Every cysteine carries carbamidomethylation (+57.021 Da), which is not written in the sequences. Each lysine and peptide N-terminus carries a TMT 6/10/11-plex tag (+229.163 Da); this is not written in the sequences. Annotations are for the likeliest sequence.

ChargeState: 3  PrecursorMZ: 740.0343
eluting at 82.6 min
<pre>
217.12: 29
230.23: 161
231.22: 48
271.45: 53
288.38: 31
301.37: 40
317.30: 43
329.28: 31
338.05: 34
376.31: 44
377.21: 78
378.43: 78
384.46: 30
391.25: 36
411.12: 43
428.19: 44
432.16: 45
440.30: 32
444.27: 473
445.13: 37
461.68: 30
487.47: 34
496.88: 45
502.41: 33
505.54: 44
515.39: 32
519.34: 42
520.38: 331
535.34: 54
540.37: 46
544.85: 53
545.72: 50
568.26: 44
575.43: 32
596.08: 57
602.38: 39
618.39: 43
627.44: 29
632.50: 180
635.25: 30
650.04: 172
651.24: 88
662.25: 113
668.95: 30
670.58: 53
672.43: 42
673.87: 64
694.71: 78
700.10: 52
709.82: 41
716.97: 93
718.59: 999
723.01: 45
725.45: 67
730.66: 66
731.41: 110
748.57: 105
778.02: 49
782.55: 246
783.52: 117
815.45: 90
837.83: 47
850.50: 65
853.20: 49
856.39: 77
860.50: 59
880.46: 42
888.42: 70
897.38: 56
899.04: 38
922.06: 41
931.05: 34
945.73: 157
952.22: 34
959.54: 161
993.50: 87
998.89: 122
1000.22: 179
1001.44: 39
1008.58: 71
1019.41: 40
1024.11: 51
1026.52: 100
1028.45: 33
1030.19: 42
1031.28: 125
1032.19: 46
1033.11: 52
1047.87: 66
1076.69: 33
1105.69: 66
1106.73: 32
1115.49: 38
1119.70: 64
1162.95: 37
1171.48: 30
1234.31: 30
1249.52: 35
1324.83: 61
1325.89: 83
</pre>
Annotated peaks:
376.31  y1+
782.55  y4+
1105.69  y6+
945.73  y14++
329.28  b1+
444.27  b2+
632.50  b4+
1026.52  b8+
718.59  b11++
301.37  a1+
445.13  b2+ isotope
783.52  y4+ isotope
1106.73  y6+ isotope
Possible sequences:
1) VDTSPTPVSWDVM[+15.9949]CK with a sodium ion in place of a proton (+21.982 Da); the site is not settled: fairly confident

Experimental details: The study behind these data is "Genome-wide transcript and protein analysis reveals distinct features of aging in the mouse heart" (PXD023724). The sample was prepared from Mus musculus. Whole hearts lysed in SDS buffer, reduced/alkylated, methanol/chloroform precipitated, Lys-C/trypsin digested, TMT 10-plex labelled, basic reversed-phase fractionated into 24 fractions, LC-MS/MS on Orbitrap Fusion. Experimental condition: strain: Diversity Outbred; material: heart; mixed in run: 10 mice of ages 6, 12 and 18 months, both sexes. Proteins were cut into peptides with trypsin. Spectra were recorded on Orbitrap Fusion using CID fragmentation. Low-resolution MS/MS; allow 0.5 m/z on fragment masses.